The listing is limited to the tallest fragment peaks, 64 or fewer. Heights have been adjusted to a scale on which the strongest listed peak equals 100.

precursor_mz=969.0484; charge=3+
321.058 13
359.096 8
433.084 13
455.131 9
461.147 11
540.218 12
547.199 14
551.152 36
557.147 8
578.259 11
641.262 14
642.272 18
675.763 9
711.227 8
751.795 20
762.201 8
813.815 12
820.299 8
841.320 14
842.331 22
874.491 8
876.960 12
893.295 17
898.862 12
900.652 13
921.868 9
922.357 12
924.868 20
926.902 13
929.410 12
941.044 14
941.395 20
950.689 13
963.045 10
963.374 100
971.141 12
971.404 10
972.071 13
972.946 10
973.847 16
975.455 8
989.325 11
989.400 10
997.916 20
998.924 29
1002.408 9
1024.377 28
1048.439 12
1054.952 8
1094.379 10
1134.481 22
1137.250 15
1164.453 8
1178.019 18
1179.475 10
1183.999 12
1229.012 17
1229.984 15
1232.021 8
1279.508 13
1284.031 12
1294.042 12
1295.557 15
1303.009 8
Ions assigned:
893.295	y6
1164.453	y9 +TGL
841.320	y14^2
941.395	y16^2 +SL
997.916	y17^2 +L
1134.481	y19^2 +C(+57.02)I
321.058	b2 +C(+57.02)C(+57.02)
551.152	b4 +ET
1024.377	b8
989.400	y17-NH3^2
1284.031	y22-H2O^2
963.045	parent-H2O^3
963.374	parent-NH3^3
Rank 1: C(+57.02)C(+57.02)ETSC(+57.02)ILSLGSVC(+57.02)NTGLC(+57.02)C(+57.02)HEC(+57.02)K
Assignment confidence: strong, 90%
Modified residues: carbamidomethylation on C1, carbamidomethylation on C2, carbamidomethylation on C6, carbamidomethylation on C14, carbamidomethylation on C19, carbamidomethylation on C20 and carbamidomethylation on C23
Chemical formula: C111H185N35O42S7
Monoisotopic mass: 2904.1461 Da
Precursor mass error: -7.8 ppm
Matched intensity: 33%
Cleavages seen: 8 of 23
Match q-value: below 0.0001

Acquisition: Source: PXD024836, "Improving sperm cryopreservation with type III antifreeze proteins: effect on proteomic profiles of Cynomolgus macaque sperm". The sample: organism: Macaca fascicularis; material: sperm. The protease here was trypsin. Recorded on timsTOF Pro.